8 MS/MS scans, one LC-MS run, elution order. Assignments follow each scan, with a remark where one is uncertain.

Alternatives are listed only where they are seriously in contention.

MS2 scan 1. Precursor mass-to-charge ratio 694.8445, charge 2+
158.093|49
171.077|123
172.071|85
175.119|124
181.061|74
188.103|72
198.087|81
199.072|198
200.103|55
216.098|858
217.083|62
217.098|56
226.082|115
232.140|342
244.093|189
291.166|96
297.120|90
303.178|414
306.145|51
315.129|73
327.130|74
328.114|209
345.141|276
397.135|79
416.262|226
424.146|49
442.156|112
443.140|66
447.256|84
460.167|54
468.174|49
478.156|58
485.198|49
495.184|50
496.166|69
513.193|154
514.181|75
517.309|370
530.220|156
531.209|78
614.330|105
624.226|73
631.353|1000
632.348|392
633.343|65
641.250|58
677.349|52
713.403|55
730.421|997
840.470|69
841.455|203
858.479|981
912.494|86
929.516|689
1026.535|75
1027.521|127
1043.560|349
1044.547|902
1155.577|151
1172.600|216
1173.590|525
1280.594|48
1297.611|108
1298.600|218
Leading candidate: TNEN[Deamidated]AQVNTLAGR - 99%
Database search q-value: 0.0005
Fragment matches: 175.12: y1 | 232.14: y2 | 303.18: y3 | 416.26: y4 | 517.31: y5 | 631.35: y6 | 730.42: y7 | 858.48: y8 | 929.52: y9 | 1044.55: y10 | 1173.59: y11 | 216.10: b2 | 345.14: b3 | 460.17: b4 | 531.21: b5 | 158.09: y1-NH3 | 614.33: y6-NH3 | 840.47: y8-H2O | 841.46: y8-NH3 | 912.49: y9-NH3 | 1026.54: y10-H2O | 1027.52: y10-NH3 | 1155.58: y11-H2O | 198.09: b2-H2O | 199.07: b2-NH3 | 327.13: b3-H2O | 328.11: b3-NH3 | 442.16: b4-H2O | 443.14: b4-NH3 | 513.19: b5-H2O | 514.18: b5-NH3 | 641.25: b6-H2O | 188.10: a2 | 200.10: AQ internal | 226.08: NE-H2O internal | 244.09: NE internal | 315.13: N[Deamidated]AQ internal

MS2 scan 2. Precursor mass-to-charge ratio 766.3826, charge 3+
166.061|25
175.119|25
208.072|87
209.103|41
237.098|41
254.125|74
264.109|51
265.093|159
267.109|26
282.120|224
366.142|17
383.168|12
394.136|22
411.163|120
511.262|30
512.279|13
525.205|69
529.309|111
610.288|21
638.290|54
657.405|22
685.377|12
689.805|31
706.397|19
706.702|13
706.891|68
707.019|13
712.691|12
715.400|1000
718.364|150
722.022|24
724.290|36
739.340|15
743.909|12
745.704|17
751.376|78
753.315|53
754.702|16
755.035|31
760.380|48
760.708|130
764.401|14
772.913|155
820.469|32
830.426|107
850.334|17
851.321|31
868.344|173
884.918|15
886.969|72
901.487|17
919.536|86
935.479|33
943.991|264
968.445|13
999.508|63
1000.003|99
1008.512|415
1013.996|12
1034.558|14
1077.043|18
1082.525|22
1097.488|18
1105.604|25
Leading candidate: SH[Carbamidomethyl]ENIDDPARADVYKPSLGR - 50% or [Carbamidomethyl]-SHENIDDPARADVYKPSLGR - 35%
Fragment matches (first sequence): 175.12: y1 | 529.31: y5 | 657.41: y6 | 820.47: y7 | 919.54: y8 | 1034.56: y9 | 1105.60: y10 | 715.40: y13(2+) | 772.91: y14(2+) | 830.43: y15(2+) | 886.97: y16(2+) | 943.99: y17(2+) | 1008.51: y18(2+) | 282.12: b2 | 411.16: b3 | 525.21: b4 | 638.29: b5 | 753.32: b6 | 868.34: b7 | 689.81: b12(2+) | 739.34: b13(2+) | 884.92: b15(2+) | 512.28: y5-NH3 | 706.40: y13-H2O(2+) | 706.89: y13-NH3(2+) | 764.40: y14-NH3(2+) | 935.48: y17-NH3(2+) | 999.51: y18-H2O(2+) | 1000.00: y18-NH3(2+) | 264.11: b2-H2O | 850.33: b7-H2O | 851.32: b7-NH3 | 968.45: b17-NH3(2+) | 254.13: a2 | 383.17: a3 | 760.38: prec-H2O(3+) | 760.71: prec-NH3(3+) | 511.26: PARAD internal

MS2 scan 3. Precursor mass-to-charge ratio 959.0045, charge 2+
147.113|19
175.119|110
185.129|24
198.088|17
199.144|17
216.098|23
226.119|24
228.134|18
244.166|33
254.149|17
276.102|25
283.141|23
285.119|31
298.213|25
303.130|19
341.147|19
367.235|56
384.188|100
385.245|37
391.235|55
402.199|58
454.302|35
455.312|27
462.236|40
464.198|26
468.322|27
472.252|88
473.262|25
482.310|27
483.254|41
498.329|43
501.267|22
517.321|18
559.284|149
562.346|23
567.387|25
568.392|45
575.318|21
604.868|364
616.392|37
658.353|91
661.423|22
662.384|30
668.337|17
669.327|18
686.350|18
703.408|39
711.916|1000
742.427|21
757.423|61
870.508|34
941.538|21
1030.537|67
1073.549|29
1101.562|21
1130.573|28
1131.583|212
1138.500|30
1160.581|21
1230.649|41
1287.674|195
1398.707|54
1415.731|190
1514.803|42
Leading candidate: VSNTVQGVTC[Carbamidomethyl]LVVSPAER as its M+1 isotope - 99%
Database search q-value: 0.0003
Fragment matches: 175.12: y1 | 472.25: y4 | 559.28: y5 | 658.35: y6 | 757.42: y7 | 870.51: y8 | 1030.54: y9 | 1131.58: y10 | 1230.65: y11 | 1287.67: y12 | 1415.73: y13 | 1514.80: y14 | 402.20: b4 | 501.27: b5 | 686.35: b7 | 1398.71: y13-NH3 | 283.14: b3-H2O | 384.19: b4-H2O | 483.25: b5-H2O | 668.34: b7-H2O | 669.33: b7-NH3 | 285.12: SNT-H2O internal | 303.13: SNT internal

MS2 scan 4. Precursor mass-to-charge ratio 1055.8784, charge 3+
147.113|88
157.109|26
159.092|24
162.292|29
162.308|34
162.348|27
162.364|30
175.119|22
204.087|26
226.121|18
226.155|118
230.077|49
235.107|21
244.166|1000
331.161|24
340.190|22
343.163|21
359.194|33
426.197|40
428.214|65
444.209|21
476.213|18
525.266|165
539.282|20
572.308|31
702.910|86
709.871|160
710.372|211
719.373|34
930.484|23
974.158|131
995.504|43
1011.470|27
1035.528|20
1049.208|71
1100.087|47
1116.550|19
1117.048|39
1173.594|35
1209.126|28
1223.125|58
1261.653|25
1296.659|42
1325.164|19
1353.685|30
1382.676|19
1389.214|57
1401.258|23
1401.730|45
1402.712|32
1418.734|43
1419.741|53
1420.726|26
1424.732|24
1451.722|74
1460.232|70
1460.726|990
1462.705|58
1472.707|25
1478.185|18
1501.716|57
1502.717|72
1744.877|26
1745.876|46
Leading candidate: RPVFSFWLNRDPKSEEGGEIVFGGVDPK as its M+3 isotope - 75% or RPVFSFWLN[Deamidated]RDPKSEEGGEIVFGGVDPK as its M+2 isotope - 15%
Fragment matches (first sequence): 147.11: y1 | 244.17: y2 | 359.19: y3 | 572.31: y6 | 719.37: y7 | 1744.88: y17 | 1418.73: b11 | 709.87: b11(2+) | 930.48: b15(2+) | 1116.55: b19(2+) | 1402.71: b25(2+) | 1460.23: b26(2+) | 226.16: y2-H2O | 1501.72: y15-H2O | 1451.72: b26-NH3(2+) | 1049.21: prec-NH3(3+) | 428.21: DPKS internal | 159.09: Imm-W | 710.37: b11(2+) iso1 | 1117.05: b19(2+) iso1 | 1419.74: b11 iso1 | 1460.73: b26(2+) iso1 | 1502.72: y15-H2O iso1 | 1745.88: y17 iso1

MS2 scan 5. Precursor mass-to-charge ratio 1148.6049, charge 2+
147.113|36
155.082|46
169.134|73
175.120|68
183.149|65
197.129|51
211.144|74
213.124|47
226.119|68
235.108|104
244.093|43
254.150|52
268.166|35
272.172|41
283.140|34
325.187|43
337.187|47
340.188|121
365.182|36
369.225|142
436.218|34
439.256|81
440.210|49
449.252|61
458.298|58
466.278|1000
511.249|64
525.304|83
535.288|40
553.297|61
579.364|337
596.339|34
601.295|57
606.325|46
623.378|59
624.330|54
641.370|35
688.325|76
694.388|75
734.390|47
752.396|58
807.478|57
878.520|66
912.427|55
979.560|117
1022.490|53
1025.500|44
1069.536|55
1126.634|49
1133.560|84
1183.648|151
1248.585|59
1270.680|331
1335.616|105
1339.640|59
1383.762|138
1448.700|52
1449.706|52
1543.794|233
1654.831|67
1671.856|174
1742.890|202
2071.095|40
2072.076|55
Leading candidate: IGEGPVAQC[Carbamidomethyl]ISGFTALDIPPPR as its M+1 isotope - 99%
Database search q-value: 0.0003
Fragment matches: 175.12: y1 | 272.17: y2 | 369.23: y3 | 466.28: y4 | 579.36: y5 | 694.39: y6 | 807.48: y7 | 979.56: y9 | 1126.63: y10 | 1183.65: y11 | 1270.68: y12 | 1383.76: y13 | 1543.79: y14 | 1671.86: y15 | 1742.89: y16 | 553.30: b6 | 624.33: b7 | 752.40: b8 | 912.43: b9 | 1025.50: b10 | 449.25: y4-NH3 | 1654.83: y15-NH3 | 436.22: b5-H2O | 535.29: b6-H2O | 606.33: b7-H2O | 734.39: b8-H2O | 525.30: a6 | 596.34: a7 | 155.08: GP internal | 169.13: PV-CO internal | 183.15: IP-CO internal | 197.13: PV internal | 211.14: IP internal | 244.09: GEG internal | 254.15: GPV internal | 268.17: PVA internal | 325.19: GPVA internal | 439.26: LDIP internal

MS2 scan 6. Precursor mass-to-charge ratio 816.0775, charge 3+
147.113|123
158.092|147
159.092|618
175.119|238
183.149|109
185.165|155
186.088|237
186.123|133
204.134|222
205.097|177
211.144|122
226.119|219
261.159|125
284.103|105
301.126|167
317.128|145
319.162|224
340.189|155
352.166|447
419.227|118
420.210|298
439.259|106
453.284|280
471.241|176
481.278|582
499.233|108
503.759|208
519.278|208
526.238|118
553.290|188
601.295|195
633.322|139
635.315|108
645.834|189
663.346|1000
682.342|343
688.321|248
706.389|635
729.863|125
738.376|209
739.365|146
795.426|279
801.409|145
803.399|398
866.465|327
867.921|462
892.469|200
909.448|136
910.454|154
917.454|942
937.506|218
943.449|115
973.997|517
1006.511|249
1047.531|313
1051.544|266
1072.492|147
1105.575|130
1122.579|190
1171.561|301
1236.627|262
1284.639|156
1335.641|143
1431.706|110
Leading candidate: FGFFIVEGEISEVRGDPEYVR as its M+1 isotope - 90%
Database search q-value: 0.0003
Fragment matches: 175.12: y1 | 663.35: y5 | 803.40: y14(2+) | 867.92: y15(2+) | 917.45: y16(2+) | 974.00: y17(2+) | 1047.53: y18(2+) | 205.10: b2 | 352.17: b3 | 499.23: b4 | 158.09: y1-NH3 | 471.24: a4

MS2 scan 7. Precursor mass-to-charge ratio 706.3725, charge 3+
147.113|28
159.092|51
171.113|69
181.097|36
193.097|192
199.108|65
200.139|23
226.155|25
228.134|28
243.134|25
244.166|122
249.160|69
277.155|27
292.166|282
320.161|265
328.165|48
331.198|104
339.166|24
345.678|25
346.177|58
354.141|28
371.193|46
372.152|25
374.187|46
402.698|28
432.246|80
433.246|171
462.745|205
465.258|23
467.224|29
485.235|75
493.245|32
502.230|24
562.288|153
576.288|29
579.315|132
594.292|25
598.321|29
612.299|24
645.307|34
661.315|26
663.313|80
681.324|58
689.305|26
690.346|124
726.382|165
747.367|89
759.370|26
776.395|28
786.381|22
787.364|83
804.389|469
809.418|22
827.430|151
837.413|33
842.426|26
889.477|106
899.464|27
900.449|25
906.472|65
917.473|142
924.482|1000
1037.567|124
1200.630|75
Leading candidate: [Carbamidomethyl]-YVIEQGGLYLPTFFTSPK - 75%
Fragment matches: 147.11: y1 | 244.17: y2 | 331.20: y3 | 432.25: y4 | 579.32: y5 | 726.38: y6 | 827.43: y7 | 924.48: y8 | 462.75: y8(2+) | 1037.57: y9 | 1200.63: y10 | 320.16: b2 | 433.25: b3 | 562.29: b4 | 690.35: b5 | 747.37: b6 | 804.39: b7 | 917.47: b8 | 226.16: y2-H2O | 809.42: y7-H2O | 906.47: y8-H2O | 786.38: b7-H2O | 787.36: b7-NH3 | 900.45: b8-NH3 | 193.10: a1 | 292.17: a2 | 776.40: a7 | 889.48: a8 | 171.11: GL internal | 181.10: PT-H2O internal | 199.11: PT internal | 228.13: GGL internal | 243.13: IE internal | 249.16: LY-CO internal | 277.16: LY internal | 328.17: PTF-H2O internal | 346.18: PTF internal | 371.19: IEQ internal | 372.15: EQGG internal | 493.25: PTFF internal | 594.29: PTFFT internal | 681.32: PTFFTS internal

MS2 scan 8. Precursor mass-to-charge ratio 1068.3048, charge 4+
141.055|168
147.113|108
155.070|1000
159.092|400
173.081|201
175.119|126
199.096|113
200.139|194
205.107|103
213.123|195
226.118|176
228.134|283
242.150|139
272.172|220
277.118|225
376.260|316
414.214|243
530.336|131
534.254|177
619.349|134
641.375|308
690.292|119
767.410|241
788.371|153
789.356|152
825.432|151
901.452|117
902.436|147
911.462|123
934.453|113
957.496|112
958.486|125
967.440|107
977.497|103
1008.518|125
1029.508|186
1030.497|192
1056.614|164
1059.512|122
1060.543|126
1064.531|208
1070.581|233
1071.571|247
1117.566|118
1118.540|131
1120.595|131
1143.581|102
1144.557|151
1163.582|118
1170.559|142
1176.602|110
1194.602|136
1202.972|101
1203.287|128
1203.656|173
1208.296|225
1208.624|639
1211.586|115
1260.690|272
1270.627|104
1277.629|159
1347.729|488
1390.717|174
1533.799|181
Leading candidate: GSIRQNAMVLPQWNANANAILYVTDGEAQIQIVNDN[Deamidated]GNR as its M+1 isotope - 40% or GSIRQNAMVLPQWNANANAILYVTDGEAQIQIVNDNGN[Deamidated]R as its M+1 isotope - 15% or GSIRQNAMVLPQWNANANAILYVTDGEAQIQIVN[Deamidated]DNGNR as its M+1 isotope - 5%
Fragment matches (first sequence): 175.12: y1 | 789.36: y7 | 902.44: y8 | 1030.50: y9 | 1143.58: y10 | 957.50: b9 | 1070.58: b10 | 1390.72: b26-H2O(2+) | 159.09: Imm-W

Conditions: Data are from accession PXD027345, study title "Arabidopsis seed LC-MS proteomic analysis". Organism(s): Arabidopsis thaliana. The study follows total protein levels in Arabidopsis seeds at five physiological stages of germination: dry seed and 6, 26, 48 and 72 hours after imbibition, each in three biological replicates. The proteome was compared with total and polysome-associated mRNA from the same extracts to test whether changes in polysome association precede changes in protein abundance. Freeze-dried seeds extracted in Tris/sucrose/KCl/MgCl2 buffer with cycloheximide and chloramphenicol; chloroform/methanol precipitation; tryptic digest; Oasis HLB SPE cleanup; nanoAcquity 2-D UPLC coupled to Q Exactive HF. Experimental condition: strain: Columbia-0; material: germinating seeds; genotype: wild type; extract: total protein, chloroform/methanol precipitation, tryptic digest. The proteins underwent trypsin digestion. The fragmentation method was HCD, and the measurements were made on Q Exactive HF.